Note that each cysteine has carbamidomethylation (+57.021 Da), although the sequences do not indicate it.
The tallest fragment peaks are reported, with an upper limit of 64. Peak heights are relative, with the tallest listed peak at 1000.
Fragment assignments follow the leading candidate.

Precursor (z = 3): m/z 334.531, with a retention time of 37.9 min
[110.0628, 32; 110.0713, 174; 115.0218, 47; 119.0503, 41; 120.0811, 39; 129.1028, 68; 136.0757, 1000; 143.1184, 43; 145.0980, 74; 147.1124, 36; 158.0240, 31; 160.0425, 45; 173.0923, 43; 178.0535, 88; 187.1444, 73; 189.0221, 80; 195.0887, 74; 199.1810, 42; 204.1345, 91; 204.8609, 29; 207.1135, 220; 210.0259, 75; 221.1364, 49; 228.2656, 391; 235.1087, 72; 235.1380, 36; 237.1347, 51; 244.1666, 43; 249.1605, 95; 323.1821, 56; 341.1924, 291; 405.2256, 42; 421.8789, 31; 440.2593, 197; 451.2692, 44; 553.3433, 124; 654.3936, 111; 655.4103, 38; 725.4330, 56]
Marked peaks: {"immonium Y": 136.0757, "y3": 341.1924, "internal YA-CO": 207.1135, "y4": 440.2593, "immonium H": 110.0713, "y5": 553.3433, "y6": 654.3936, "a2": 249.1605, "y2": 204.1345, "internal HG": 195.0887, "internal AT-CO": 145.0980, "internal YA": 235.1087, "y1-H2O": 129.1028, "y3-H2O": 323.1821, "y7": 725.4330, "internal VH": 237.1347, "internal AT": 173.0923, "y1": 147.1124}
Possible peptides:
1. IYATLVHGK, probability 0.50
2. IYATIVHGK, probability 0.50
Observed mass: 1000.571 Da

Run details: organism=Temnothorax nylanderi. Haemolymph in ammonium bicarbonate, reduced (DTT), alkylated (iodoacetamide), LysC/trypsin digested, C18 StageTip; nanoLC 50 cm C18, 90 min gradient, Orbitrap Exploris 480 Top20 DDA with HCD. The digestion used trypsin. Ion dissociation was performed by HCD.